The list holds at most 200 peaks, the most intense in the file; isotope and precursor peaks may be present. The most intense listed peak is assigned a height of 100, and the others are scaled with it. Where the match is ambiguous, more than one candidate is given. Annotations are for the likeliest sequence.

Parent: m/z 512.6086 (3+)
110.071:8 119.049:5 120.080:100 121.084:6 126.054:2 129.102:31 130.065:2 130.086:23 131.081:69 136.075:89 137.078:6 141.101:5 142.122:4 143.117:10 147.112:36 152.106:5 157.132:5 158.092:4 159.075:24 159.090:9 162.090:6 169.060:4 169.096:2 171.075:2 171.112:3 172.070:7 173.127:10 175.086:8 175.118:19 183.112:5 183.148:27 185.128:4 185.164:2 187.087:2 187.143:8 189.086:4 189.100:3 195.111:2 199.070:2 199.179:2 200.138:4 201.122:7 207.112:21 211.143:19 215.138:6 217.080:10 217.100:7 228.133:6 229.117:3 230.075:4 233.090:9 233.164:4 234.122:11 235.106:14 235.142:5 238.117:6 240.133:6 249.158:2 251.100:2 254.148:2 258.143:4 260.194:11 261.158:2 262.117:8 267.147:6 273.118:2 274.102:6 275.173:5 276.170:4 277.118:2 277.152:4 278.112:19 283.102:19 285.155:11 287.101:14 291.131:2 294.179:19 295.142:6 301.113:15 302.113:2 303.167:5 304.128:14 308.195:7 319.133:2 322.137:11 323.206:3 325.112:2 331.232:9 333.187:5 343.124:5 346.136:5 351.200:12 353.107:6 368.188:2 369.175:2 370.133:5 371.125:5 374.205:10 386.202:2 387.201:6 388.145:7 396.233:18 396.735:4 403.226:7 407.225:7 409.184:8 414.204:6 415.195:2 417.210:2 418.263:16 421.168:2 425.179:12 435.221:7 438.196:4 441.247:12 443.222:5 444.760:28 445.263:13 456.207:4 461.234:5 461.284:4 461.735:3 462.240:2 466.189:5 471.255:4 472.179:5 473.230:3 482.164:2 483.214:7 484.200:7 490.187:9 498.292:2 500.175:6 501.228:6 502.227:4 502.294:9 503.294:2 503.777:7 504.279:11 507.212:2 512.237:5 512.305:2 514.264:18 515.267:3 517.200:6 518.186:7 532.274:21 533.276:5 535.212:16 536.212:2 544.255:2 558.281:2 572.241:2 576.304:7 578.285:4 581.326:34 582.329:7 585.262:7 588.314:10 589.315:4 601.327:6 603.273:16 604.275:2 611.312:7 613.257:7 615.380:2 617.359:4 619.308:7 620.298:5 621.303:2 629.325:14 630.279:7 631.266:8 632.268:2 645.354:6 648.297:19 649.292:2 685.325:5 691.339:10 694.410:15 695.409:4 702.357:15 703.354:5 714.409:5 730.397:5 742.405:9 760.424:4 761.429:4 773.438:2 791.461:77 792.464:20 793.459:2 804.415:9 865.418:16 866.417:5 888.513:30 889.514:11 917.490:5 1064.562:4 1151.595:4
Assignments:
147.112 → y1 +K
260.194 → y2 +I
331.232 → y3 +A
418.263 → y4 +S
581.326 → y5 +Y
694.410 → y6 +I
791.461 → y7 +P
396.233 → y7++
888.513 → y8 +P
444.760 → y8++
235.106 → b2 +FS
421.168 → b4 +EG
535.212 → b5 +N
648.297 → b6 +L
129.102 → y1-H2O
130.086 → y1-NH3
201.122 → y4-NH3++
346.136 → b3-H2O
517.200 → b5-H2O
518.186 → b5-NH3
630.279 → b6-H2O
631.266 → b6-NH3
207.112 → a2
620.298 → a6
131.081 → SA-CO internal
157.132 → AI-CO internal
159.075 → SA internal
172.070 → GN internal
183.148 → LP-CO internal
185.128 → AI internal
189.086 → SE-CO internal
195.111 → PP internal
199.070 → SE-H2O internal
200.138 → NL-CO internal
211.143 → LP internal
217.080 → SE internal
228.133 → NL internal
233.090 → YS-H2O internal
249.158 → IY-CO internal
251.100 → YS internal
274.102 → SEG internal
277.152 → IY internal
283.102 → EGN-H2O internal
285.155 → GNL internal
301.113 → EGN internal
304.128 → YSA-H2O internal
308.195 → LPP internal
322.137 → YSA internal
374.205 → PIY internal
388.145 → SEGN internal
435.221 → IYSA internal
461.234 → PIYS internal
471.255 → PPIY internal
532.274 → PIYSA internal
629.325 → PPIYSA internal
645.354 → PIYSAI internal
120.080 → imm. F
136.075 → imm. Y
121.084 → imm. F isotope
137.078 → imm. Y isotope
302.113 → EGN internal isotope
396.735 → y7++ isotope
445.263 → y8++ isotope
462.240 → PIYS internal isotope
533.276 → PIYSA internal isotope
536.212 → b5 isotope
582.329 → y5 isotope
621.303 → a6 isotope
632.268 → b6-NH3 isotope
695.409 → y6 isotope
792.464 → y7 isotope
889.514 → y8 isotope
Likeliest peptide: FSEGNLPPIYSAIK (firm)
Modifications: none | Elemental formula: C72H110N16O21 | Explained intensity: 59% | Bond coverage: 11 of 13 | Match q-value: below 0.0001 | Protein: ATP synthase subunit beta, chloroplastic (atpB, A0T0D2) | Protein positions: 23-36 | Species: Phaeodactylum tricornutum | Order taken from the database: F1-S2, E3-G4

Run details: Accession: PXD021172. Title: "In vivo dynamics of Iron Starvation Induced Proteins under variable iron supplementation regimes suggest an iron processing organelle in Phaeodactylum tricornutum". Species of origin: Phaeodactylum tricornutum. Sample details: material: cells. Proteolytic enzyme: trypsin. The instrument in this experiment was Q Exactive Plus.